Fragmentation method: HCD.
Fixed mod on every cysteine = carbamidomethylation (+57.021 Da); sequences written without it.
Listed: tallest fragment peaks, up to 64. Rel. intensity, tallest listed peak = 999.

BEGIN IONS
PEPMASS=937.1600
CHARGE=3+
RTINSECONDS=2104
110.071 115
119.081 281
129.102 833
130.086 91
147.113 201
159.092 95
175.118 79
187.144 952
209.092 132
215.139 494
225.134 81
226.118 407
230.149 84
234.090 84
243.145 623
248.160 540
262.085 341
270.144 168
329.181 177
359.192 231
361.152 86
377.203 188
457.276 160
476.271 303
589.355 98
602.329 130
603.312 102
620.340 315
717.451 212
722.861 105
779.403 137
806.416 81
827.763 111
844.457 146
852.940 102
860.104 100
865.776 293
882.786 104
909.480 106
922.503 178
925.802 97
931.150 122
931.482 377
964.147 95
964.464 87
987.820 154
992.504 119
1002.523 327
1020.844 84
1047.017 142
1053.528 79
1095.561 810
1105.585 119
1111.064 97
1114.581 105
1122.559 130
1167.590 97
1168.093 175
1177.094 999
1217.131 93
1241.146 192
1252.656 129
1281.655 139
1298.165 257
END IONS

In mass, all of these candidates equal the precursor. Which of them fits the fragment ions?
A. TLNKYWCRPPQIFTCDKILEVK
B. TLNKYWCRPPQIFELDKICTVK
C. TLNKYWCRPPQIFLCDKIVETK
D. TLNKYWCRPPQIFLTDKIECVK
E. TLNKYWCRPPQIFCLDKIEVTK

(C)

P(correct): 0.99
Marked peaks:
129.10 → y1-H2O
130.09 → y1-NH3
147.11 → y1
159.09 → imm. W
187.14 → a2
215.14 → b2
226.12 → internal PQ
230.15 → y2-H2O
243.15 → internal NK
248.16 → y2
329.18 → b3
359.19 → y3-H2O
377.20 → y3
457.28 → b4
476.27 → y4
589.36 → y5
602.33 → b5-H2O
603.31 → b5-NH3
620.34 → b5
717.45 → y6
722.86 → b11^2+
779.40 → b12^2+
806.42 → b6
827.76 → y19^3+
844.46 → y14^2+
852.94 → b13^2+
865.78 → y20^3+
909.48 → b14^2+
922.50 → y15^2+
931.15 → precursor-H2O^3+
931.48 → precursor-NH3^3+
992.50 → y8
1002.52 → y16^2+
1047.02 → b16^2+
1095.56 → y17^2+
1105.59 → y9
1111.06 → b17^2+
1122.56 → b8
1167.59 → b18^2+
1168.09 → y18-H2O^2+
1177.09 → y18^2+
1217.13 → b19^2+
1241.15 → y19^2+
1252.66 → y10
1281.66 → b20^2+
1298.17 → y20^2+